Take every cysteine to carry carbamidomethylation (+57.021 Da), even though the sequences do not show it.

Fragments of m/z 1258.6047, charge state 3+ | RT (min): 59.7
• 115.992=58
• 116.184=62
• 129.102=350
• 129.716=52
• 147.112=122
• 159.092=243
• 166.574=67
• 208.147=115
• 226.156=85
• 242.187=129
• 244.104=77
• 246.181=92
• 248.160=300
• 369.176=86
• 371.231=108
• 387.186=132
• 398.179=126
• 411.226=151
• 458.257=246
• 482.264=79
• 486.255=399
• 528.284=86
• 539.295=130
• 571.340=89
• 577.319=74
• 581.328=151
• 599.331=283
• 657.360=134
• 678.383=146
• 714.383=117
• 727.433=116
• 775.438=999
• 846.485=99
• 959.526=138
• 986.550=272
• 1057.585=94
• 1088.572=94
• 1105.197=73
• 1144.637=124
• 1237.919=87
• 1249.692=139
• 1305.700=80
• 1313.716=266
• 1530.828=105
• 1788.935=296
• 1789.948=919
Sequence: NPWSMDENLM[+15.9949]HISYEAGILENPKNQAPPGLYTK, 0.45; NPWSM[+15.9949]DENLMHISYEAGILENPKNQAPPGLYTK, 0.45
These differ only in where the modification sits.
Source protein: Argininosuccinate synthase (ASS1, P00966)
Location: 177-209
Explained peaks under the best match:
m/z 147.112: y1
m/z 248.160: y2
m/z 411.226: y3
m/z 581.328: y5
m/z 678.383: y6
m/z 775.438: y7
m/z 846.485: y8
m/z 1088.572: y10
m/z 1313.716: y12
m/z 657.360: y12^2
m/z 714.383: y13^2
m/z 398.179: b3
m/z 129.102: y1-18
m/z 528.284: int PPGLY
m/z 539.295: int PKNQA
m/z 159.092: imm(W)

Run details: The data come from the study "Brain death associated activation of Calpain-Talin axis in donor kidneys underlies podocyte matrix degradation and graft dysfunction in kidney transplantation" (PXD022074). Species sampled: Homo sapiens. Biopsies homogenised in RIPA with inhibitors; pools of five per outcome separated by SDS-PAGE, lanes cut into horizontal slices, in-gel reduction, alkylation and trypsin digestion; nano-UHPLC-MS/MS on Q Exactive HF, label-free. Conditions of this sample: run type: fraction series; material: kidney cortex biopsy, pooled; fraction: gel slice 14. The peptides come from proteins digested with trypsin. The mass spectrometer used for acquisition was Q Exactive HF.